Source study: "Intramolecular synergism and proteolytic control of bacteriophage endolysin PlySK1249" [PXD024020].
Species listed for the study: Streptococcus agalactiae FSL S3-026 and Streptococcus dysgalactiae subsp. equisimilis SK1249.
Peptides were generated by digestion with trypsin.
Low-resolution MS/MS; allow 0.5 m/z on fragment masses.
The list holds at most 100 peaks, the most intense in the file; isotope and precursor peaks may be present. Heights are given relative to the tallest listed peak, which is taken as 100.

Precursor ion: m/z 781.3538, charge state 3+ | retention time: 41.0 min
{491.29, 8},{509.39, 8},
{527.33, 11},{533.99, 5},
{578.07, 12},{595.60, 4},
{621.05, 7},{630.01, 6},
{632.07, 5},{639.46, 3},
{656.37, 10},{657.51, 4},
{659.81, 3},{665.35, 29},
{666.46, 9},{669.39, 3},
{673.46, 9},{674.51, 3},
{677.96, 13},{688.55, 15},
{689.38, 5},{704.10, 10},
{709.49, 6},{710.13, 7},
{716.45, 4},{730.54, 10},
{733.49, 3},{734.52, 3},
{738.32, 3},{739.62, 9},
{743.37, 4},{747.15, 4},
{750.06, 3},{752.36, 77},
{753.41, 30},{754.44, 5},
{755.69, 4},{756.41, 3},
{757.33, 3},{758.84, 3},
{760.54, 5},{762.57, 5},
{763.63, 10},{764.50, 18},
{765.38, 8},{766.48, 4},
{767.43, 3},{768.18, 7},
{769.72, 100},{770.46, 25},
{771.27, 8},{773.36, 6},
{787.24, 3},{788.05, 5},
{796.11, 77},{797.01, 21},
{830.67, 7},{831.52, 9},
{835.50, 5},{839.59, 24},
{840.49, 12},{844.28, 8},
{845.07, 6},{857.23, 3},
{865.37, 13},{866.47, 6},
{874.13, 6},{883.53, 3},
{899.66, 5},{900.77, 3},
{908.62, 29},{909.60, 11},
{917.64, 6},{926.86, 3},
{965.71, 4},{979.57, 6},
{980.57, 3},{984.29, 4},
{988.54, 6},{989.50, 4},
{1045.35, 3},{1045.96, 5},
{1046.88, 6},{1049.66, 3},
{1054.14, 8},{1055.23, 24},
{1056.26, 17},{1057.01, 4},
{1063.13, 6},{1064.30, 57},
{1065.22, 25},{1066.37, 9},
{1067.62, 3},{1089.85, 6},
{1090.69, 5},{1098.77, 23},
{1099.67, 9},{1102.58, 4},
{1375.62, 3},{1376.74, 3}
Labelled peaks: 491.29: y_5 | 665.35: y_7 +SS | 752.36: y_8 +S | 865.37: y_9 +L | 979.57: y_10 +N | 677.96: y_14^2 | 743.37: y_15^2 +M | 908.62: y_18^2 +ENS | 1064.30: y_21^2 +PTI | 527.33: b_5 | 656.37: b_6 +E | 770.46: b_7 +N | 988.54: b_9 +SM | 1102.58: b_10 +N | 739.62: b_14^2 | 796.11: b_15^2 +L | 839.59: b_16^2 +S | 1098.77: b_22^2 | 1055.23: y_21-H2O^2 | 509.39: b_5-H2O | 673.46: b_13-H2O^2 | 730.54: b_14-H2O^2 | 657.51: b_6+i | 666.46: y_7+i | 771.27: b_7+i | 866.47: y_9+i | 980.57: y_10+i | 989.50: b_9+i
Ranking:
1. SQPTIENSMNSSSNLSSSDSAAK (0.99)
PTMs: none | Elemental formula: C91H152N28O42S | Bonds covered: 13 of 22 | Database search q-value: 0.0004 | Precursor neutral mass: 2341.040 Da | Order taken from the database: S1-Q2, P3-I5, D19-A22